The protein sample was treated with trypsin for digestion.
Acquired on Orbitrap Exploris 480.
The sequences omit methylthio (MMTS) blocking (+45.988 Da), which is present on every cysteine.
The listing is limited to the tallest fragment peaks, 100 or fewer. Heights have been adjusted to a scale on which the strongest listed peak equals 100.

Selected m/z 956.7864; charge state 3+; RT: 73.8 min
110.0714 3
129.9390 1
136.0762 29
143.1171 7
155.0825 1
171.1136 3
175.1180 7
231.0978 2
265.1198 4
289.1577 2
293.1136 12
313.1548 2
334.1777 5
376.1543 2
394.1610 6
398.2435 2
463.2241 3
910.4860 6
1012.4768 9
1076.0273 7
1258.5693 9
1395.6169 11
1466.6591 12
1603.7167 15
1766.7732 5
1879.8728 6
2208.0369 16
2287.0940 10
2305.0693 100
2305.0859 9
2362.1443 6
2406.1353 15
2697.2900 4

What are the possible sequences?
GIYETPGGTILYHAHMDIETFTMDR, 99%

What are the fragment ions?
  175.1180 y1
  1012.4768 y8
  1258.5693 y10
  1395.6169 y11
  1466.6591 y12
  1603.7167 y13
  1766.7732 y14
  1879.8728 y15
  1076.0273 y18²⁺
  2208.0369 y19
  2305.0693 y20
  2406.1353 y21
  171.1136 b2
  334.1777 b3
  463.2241 b4
  2287.0940 y20-H2O
  143.1171 a2
  155.0825 internal PG
  231.0978 internal ET
  265.1198 internal YE-CO
  293.1136 internal YE
  313.1548 internal TPGG
  376.1543 internal YET-H2O
  394.1610 internal YET
  110.0714 immonium H
  136.0762 immonium Y

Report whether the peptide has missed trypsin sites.
Missed sites: 0.

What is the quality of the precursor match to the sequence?
m/z (calc) = 956.7826; error = +4.0 ppm.